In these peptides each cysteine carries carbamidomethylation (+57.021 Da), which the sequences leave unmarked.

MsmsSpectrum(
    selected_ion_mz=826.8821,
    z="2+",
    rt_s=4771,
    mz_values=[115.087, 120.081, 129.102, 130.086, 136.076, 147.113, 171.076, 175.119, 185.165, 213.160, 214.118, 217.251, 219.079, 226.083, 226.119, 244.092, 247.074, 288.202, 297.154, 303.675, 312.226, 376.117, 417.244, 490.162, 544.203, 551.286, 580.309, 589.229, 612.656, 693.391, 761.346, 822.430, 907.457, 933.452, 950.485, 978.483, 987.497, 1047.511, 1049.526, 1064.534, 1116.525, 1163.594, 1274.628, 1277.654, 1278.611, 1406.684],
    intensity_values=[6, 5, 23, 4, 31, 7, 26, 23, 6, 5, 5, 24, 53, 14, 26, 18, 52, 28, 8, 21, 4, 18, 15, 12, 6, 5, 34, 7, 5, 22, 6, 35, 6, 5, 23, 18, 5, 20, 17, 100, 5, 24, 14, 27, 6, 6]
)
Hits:
1. DMENVNQEIYELR (near certain)
PTMs: none
Chemical formula: C69H109N19O26S
Calculated monoisotopic mass: 1651.7512 Da
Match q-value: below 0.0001
Measured neutral mass: 1651.750 Da
Order taken from the database: D1-M2
Fragment annotation: 175.119 is y1+, 288.202 is y2+, 417.244 is y3+, 580.309 is y4+, 693.391 is y5+, 822.430 is y6+, 950.485 is y7+, 1064.534 is y8+, 1163.594 is y9+, 1277.654 is y10+, 1406.684 is y11+, 247.074 is b2+, 376.117 is b3+, 490.162 is b4+, 589.229 is b5+, 933.452 is y7-NH3+, 1047.511 is y8-NH3+, 219.079 is a2+, 214.118 is int(NV), 226.083 is int(EN-H2O), 244.092 is int(EN), 136.076 is imm Y

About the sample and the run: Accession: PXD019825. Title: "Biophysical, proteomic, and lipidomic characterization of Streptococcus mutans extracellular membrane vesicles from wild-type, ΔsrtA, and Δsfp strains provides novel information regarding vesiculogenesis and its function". The analysed material came from Streptococcus mutans serotype C. Recorded for this sample: material: cytoplasmic membrane; medium: Terleckyj defined medium; genotype: wild type. The digesting enzyme was trypsin. Source instrument: Q Exactive HF.